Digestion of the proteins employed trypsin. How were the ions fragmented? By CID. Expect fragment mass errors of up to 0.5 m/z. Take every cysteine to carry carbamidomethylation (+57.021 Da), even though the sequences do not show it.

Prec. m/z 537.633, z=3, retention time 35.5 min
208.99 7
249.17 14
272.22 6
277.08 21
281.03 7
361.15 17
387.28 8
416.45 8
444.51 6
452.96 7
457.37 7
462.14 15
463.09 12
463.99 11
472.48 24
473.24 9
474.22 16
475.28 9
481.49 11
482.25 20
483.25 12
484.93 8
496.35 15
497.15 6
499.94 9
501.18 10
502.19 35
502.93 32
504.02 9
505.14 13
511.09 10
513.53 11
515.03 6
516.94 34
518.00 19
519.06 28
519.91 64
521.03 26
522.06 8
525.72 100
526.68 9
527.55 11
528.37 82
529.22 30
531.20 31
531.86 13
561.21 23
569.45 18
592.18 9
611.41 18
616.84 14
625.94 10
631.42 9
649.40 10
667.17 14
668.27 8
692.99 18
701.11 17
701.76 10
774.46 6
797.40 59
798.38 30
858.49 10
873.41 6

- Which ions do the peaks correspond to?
  361.15 -> y3 | 474.22 -> y4 | 561.21 -> y5 | 281.03 -> y5++ | 525.72 -> b10++ | 569.45 -> b11++ | 625.94 -> b12++ | 457.37 -> y4-NH3 | 649.40 -> b6-H2O | 516.94 -> b10-H2O++ | 531.86 -> prec-H2O+++

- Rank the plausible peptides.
  LTTHTIPASQSLVSR (99%)